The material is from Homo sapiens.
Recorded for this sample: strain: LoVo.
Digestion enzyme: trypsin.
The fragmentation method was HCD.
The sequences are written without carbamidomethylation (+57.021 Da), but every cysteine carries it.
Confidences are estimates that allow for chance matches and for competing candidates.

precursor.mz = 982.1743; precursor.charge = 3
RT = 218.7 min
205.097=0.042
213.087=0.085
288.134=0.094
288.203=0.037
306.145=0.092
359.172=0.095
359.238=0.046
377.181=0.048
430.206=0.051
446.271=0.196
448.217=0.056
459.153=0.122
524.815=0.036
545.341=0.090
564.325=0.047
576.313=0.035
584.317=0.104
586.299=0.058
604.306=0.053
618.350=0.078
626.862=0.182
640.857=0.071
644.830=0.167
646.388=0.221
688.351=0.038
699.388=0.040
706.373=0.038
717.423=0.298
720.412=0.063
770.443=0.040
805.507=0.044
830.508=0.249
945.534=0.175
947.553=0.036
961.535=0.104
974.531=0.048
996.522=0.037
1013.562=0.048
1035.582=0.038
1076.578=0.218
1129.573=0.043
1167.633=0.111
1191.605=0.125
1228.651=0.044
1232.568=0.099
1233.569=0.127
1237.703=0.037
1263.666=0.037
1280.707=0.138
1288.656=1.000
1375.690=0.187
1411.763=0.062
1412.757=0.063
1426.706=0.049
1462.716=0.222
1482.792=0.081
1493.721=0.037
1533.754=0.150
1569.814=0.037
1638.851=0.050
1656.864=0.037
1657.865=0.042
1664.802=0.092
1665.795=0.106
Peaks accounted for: 205.097: b2 | 213.087: internal PD | 288.134: b3-H2O | 288.203: y2 | 306.145: b3 | 359.172: b4-H2O | 359.238: y3 | 377.181: b4 | 430.206: b5-H2O | 446.271: y4 | 448.217: b5 | 459.153: internal PDMD | 545.341: y5 | 576.313: a7 | 584.317: b12²⁺ | 586.299: b7-H2O | 604.306: b7 | 640.857: b13²⁺ | 644.830: y12²⁺ | 646.388: y6 | 688.351: y13²⁺ | 699.388: b8-H2O | 706.373: b14²⁺ | 717.423: y7 | 830.508: y8 | 945.534: y9 | 996.522: b11 | 1076.578: y10 | 1167.633: b12 | 1191.605: y11 | 1263.666: b13-NH3 | 1280.707: b13 | 1288.656: y12 | 1375.690: y13 | 1411.763: b14 | 1412.757: b14 iso1 | 1462.716: y14 | 1482.792: b15 | 1533.754: y15 | 1569.814: b16 | 1638.851: b17-H2O | 1656.864: b17 | 1657.865: b17 iso1 | 1664.802: y16 | 1665.795: y16 iso1
Top hit: GFTAAGVLAAHK[+43.0058]IMASSPDMDLATVSALR
Match probability: 99%
Elemental formula: C127H210N36O40S2; Calculated monoisotopic mass: 2943.4946 Da; Matched intensity: 82%; Source protein: Pyrroline-5-carboxylate reductase 1, mitochondrial (PYCR1, P32322); Position in protein: 18-46; Residues whose order the peaks leave open: G1-F2, G6-V7, L8-H11, L28-R29